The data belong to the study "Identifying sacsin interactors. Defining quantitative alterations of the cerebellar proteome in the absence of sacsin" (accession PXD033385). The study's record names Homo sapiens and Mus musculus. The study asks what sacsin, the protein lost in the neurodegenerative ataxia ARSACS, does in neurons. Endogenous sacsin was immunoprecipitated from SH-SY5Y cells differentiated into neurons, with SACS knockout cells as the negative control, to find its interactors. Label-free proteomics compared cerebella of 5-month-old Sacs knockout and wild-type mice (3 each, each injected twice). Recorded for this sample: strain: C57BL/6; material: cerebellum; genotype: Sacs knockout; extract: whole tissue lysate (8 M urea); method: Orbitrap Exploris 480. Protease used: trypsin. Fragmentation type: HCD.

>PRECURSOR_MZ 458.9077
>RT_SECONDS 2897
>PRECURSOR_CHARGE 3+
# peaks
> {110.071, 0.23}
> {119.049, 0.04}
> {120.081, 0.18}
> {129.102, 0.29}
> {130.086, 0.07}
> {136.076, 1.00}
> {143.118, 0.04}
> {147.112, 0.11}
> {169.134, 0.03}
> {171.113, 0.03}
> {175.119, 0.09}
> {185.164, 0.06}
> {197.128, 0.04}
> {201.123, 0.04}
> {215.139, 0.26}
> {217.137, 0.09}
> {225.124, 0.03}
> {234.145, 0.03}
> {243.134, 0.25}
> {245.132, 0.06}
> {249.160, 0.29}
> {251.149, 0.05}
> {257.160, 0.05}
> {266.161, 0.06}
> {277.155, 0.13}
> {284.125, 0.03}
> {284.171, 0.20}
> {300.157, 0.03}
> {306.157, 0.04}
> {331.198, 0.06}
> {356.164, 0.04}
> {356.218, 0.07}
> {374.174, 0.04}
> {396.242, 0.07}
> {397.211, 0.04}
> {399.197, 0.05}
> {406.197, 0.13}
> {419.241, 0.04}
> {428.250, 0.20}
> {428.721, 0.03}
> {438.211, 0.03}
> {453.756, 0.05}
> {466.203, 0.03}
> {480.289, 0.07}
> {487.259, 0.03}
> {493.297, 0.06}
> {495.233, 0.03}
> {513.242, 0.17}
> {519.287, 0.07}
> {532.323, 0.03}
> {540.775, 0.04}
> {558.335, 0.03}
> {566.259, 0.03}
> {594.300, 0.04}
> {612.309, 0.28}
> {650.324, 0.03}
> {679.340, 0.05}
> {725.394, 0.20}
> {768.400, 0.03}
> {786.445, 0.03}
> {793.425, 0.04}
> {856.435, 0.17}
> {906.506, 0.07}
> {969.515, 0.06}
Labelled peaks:
y1 +K	147.112
y2 +H	284.171
y3 +D	399.197
y4 +N	513.242
y5 +V	612.309
y6 +I	725.394
y7 +M	856.435
y7 2+	428.721
y8 +L	969.515
b2 +YL	277.155
b3 +E	406.197
b4 +L	519.287
b5 +M	650.324
y1-H2O	129.102
y1-NH3	130.086
y2-H2O	266.161
y4-H2O	495.233
y5-H2O	594.300
y9-H2O 2+	540.775
a2	249.160
internal-LE-CO	215.139
internal-LM-CO	217.137
internal-LE-H2O	225.124
internal-LE	243.134
internal-LM	245.132
internal-ELM-H2O	356.164
internal-LEL	356.218
internal-ELM	374.174
internal-VNDH	466.203
internal-LELM	487.259
Imm-H	110.071
Imm-Y	136.076
Proposed sequence: YLELMIVNDHK, 0.99
Modified residues: none
Formula: C62H99N15O18S
Calculated mass: 1373.7013 Da
Share of listed intensity explained: 73%
Cleavages seen: 9 of 10
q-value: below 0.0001
Probable co-eluting peptide: VKLEGHELPSELPAHLLPPSK/5 at m/z 459.06, with y2 234.145, y3 331.198, y4 428.250, b7 793.425, b8 906.506